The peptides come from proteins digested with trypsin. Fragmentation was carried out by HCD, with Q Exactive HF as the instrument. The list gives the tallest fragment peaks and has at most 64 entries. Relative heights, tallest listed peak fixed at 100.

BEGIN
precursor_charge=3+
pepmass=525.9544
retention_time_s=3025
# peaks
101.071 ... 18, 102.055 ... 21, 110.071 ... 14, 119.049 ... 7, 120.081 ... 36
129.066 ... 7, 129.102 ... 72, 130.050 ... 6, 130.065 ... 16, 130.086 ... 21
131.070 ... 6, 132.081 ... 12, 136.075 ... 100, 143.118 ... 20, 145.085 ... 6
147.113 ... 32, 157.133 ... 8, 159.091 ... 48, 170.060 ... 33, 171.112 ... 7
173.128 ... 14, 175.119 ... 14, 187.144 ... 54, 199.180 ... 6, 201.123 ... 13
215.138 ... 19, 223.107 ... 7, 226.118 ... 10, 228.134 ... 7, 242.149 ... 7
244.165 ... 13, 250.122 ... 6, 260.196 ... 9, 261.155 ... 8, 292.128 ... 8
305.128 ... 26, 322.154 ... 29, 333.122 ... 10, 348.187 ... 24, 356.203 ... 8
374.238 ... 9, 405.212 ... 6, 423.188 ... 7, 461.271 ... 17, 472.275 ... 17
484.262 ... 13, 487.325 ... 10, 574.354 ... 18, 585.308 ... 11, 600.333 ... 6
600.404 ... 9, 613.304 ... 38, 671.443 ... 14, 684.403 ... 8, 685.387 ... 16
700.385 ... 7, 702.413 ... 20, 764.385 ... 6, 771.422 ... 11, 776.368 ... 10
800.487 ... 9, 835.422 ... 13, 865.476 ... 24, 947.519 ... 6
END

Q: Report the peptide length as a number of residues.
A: Residues: 13.

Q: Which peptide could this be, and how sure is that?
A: RQAQEYEALLNIK, 0.99

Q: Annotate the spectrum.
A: 147.113 = y1, 260.196 = y2, 374.238 = y3, 487.325 = y4, 244.165 = y4++, 600.404 = y5, 671.443 = y6, 800.487 = y7, 356.203 = b3, 484.262 = b4, 613.304 = b5, 776.368 = b6, 129.102 = y1-H2O, 130.086 = y1-NH3, 585.308 = a5, 101.071 = imm Q, 102.055 = imm E, 136.075 = imm Y

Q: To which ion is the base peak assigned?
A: m/z 136.075 is imm Y: the immonium ion of tyrosine.

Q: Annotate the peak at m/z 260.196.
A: The peak at m/z 260.196 is y2: the last 2 residues (IK), charge 1+.